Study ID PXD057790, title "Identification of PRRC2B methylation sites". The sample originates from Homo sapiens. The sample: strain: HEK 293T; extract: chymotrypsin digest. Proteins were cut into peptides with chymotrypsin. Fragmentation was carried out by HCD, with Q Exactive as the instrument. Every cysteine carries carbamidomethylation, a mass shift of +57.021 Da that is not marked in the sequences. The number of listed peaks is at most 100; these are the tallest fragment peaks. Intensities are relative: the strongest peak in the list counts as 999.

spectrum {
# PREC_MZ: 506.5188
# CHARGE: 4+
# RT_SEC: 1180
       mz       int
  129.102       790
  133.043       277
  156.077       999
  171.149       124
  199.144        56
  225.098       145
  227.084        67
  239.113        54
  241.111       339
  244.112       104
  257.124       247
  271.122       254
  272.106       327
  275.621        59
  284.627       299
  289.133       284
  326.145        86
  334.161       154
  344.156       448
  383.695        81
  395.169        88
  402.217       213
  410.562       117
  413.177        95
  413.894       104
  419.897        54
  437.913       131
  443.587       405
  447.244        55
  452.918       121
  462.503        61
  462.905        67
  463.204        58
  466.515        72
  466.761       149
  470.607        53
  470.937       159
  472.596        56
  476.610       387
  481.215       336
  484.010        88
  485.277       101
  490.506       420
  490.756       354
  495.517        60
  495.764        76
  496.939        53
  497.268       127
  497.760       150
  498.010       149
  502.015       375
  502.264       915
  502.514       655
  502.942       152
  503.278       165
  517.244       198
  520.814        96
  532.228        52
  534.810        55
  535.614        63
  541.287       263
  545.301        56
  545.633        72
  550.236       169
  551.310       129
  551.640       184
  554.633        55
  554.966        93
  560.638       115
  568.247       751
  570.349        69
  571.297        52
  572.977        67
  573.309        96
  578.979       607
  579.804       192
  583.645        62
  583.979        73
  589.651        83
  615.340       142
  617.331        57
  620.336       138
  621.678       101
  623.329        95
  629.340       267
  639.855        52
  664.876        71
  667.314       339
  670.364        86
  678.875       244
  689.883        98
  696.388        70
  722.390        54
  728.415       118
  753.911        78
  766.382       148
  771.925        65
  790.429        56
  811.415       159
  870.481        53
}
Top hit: CKIDQTQRKVVVSHSTH (near certain)
Modified residues: only the fixed ones; Formula: C84H143N29O27S; Precursor mass error: +1.6 ppm; Cleavages seen: 13 of 16; Organism: Homo sapiens; Neutral mass: 2022.046 Da; Termini: one end was not made by the enzyme
Ion assignments:
- 133.043: a1
- 156.077: y1
- 171.149: internal VV-CO
- 199.144: internal VV
- 225.098: internal SH
- 239.113: y2-H2O
- 241.111: y4++
- 257.124: y2
- 271.122: b2-H2O
- 272.106: b2-NH3
- 275.621: y5-H2O++
- 284.627: y5++
- 289.133: b2
- 326.145: y3-H2O
- 334.161: y6++
- 344.156: y3
- 383.695: y7++
- 402.217: b3
- 413.177: internal SHST
- 419.897: b10+++
- 452.918: b11+++
- 463.204: y4-H2O
- 481.215: y4
- 502.015: prec-H2O++++
- 502.264: prec-NH3++++
- 502.514: prec-NH3++++ 13C
- 502.942: y13+++
- 503.278: y13+++ 13C
- 517.244: b4
- 541.287: y14+++
- 550.236: y5-H2O
- 560.638: b14+++
- 568.247: y5
- 571.297: b9-NH3++
- 578.979: y15+++
- 579.804: b9++
- 589.651: b15+++
- 620.336: b10-H2O++
- 621.678: y16+++
- 623.329: b16+++
- 629.340: b10++
- 667.314: y6
- 670.364: b11-NH3++
- 678.875: b11++
- 689.883: y12++
- 728.415: b12++
- 753.911: y13++
- 766.382: y7
- 771.925: b13++